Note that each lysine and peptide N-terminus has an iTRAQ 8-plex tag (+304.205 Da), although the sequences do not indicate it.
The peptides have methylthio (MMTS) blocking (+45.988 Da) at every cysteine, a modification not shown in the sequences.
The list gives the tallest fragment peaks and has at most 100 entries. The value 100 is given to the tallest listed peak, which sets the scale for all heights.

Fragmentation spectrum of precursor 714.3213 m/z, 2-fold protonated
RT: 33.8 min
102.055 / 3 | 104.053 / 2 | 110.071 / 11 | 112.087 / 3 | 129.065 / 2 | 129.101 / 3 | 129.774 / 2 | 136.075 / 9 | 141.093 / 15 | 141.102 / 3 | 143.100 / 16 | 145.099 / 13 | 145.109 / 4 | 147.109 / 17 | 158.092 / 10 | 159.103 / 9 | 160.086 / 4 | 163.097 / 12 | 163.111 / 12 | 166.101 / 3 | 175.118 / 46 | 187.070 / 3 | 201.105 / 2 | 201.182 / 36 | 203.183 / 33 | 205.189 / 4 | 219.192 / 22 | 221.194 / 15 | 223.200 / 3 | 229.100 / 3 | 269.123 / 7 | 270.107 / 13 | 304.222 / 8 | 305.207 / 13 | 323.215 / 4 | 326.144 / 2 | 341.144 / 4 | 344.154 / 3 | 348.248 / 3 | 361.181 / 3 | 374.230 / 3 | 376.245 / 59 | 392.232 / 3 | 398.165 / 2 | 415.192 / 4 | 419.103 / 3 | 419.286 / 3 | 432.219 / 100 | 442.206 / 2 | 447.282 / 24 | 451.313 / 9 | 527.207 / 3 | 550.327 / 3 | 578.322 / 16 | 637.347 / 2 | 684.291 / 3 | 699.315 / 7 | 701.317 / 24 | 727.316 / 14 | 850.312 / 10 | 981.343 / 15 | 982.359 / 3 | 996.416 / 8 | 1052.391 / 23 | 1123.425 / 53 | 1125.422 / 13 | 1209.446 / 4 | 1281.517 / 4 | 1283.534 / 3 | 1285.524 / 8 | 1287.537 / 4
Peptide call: AAMCPGDAGER - 0.99
Mods: only the fixed ones; Theoretical neutral mass: 1426.6310 Da; Mass error: -2.1 ppm; Explained intensity: 52%; Bond coverage: 7 of 10; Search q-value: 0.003; Protein: Warthog protein 1 (wrt-1, A0A0V1G265); Protein's organism: Trichinella pseudospiralis; Residues the ladder does not order: P5-D7, G9-E10
What each peak is: 432.219 [y4], 376.245 [b1], 175.118 [y1], 701.317 [y7], 447.282 [b2], 1052.391 [y10], 578.322 [b3], 981.343 [y9], 727.316 [b4], 305.207 [whole tag], 270.107 [int(PGD)], 850.312 [y8], 158.092 [y1-NH3], 996.416 [b7], 415.192 [y4-NH3], 341.144 [int(PGDA)], 527.207 [int(PGDAGE)], 684.291 [y7-NH3], 344.154 [y3-NH3], 550.327 [a3], 419.286 [a2], 419.103 [int(CPGD)], 112.087 [immonium R-NH3], 361.181 [y3], 187.070 [int(DA)], 102.055 [immonium E], 348.248 [a1], 104.053 [immonium M], 129.065 [int(AG)], 398.165 [int(PGDAG)]

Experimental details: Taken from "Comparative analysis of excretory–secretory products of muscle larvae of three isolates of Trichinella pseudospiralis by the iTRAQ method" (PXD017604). The sample under study is from Trichinella pseudospiralis. Excretory-secretory products of muscle larvae from three geographic isolates of Trichinella pseudospiralis (Russia, USA, Australia) were compared by iTRAQ-based quantitative proteomics. Each isolate was labelled with two iTRAQ channels, and all six were pooled, so every run holds all isolates. ES proteins digested enzymatically, labelled with iTRAQ (113/117 USA, 114/118 AUS, 115/119 RUS), pooled and fractionated; LC-MS/MS on Q Exactive. Experimental condition: material: excretory-secretory products of muscle larvae; time: muscle larva stage; isolates mixed: USA, Australia, Russia (2 channels each). For digestion, trypsin was used. The mass spectrometer used for acquisition was Q Exactive.